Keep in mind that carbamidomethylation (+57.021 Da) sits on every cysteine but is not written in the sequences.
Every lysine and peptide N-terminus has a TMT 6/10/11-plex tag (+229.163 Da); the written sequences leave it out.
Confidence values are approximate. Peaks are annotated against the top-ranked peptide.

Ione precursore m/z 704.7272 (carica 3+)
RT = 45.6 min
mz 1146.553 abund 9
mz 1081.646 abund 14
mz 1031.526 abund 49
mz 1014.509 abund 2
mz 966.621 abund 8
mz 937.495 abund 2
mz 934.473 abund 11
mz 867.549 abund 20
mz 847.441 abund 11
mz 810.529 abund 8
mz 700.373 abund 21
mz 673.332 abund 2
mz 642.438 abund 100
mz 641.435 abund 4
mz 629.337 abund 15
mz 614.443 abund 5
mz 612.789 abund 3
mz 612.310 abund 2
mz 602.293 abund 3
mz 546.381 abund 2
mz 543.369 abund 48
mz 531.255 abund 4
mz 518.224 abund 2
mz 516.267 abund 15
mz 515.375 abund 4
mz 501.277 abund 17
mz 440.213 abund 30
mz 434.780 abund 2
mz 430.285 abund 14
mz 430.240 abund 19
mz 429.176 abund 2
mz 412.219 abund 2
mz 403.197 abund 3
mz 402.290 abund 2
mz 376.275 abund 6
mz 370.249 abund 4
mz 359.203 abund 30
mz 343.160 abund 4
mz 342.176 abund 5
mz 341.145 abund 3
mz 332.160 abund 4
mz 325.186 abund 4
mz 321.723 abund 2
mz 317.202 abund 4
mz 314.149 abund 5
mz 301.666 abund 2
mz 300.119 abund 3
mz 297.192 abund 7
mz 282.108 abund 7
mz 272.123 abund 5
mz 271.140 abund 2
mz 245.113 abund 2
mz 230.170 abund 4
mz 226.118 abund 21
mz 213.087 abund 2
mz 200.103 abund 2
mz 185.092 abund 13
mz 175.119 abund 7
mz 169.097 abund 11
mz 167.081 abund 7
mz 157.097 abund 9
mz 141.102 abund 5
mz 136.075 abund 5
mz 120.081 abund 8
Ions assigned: 175.119 (y1 +R); 359.203 (y3 +PS); 430.240 (y4 +A); 501.277 (y5 +A); 629.337 (y6 +Q); 700.373 (y7 +A); 847.441 (y8 +F); 934.473 (y9 +S); 1031.526 (y10 +P); 516.267 (y10++); 1146.553 (y11 +D); 317.202 (b1 +S); 430.285 (b2 +I); 543.369 (b3 +I); 642.438 (b4 +V); 810.529 (b6 +PA); 867.549 (b7 +G); 966.621 (b8 +V); 1081.646 (b9 +D); 342.176 (y3-NH3); 612.310 (y6-NH3); 1014.509 (y10-NH3); 402.290 (a2); 515.375 (a3); 614.443 (a4); 141.102 (int(PA-CO)); 157.097 (int(GV)); 167.081 (int(PS-H2O)); 169.097 (int(PA)); 185.092 (int(PS)); 200.103 (int(AQ)); 213.087 (int(DP)); 226.118 (int(PAG)); 271.140 (int(AQA)); 272.123 (int(GVD)); 282.108 (int(DPS-H2O)); 300.119 (int(DPS)); 314.149 (int(PSF-H2O)); 325.186 (int(VPAG)); 332.160 (int(PSF)); 343.160 (int(AGVD)); 403.197 (int(PSFA)); 440.213 (int(PAGVD)); 531.255 (int(PSFAQ)); 602.293 (int(PSFAQA)); 120.081 (immonium F); 230.170 (tag ion)
First choice: SIIVPAGVDPSFAQAAPSR 0.99
Formula: C92[13C]4H155N24[15N]O28
Precursor error: +0.9 ppm
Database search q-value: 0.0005

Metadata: Sample species: Oceanidesulfovibrio marinus. The sample: run type: fraction series; strain: CS1; material: cells. Enzymatic digestion was performed using trypsin. Mass spectrometer: Q Exactive Plus. Fragmentation method: HCD.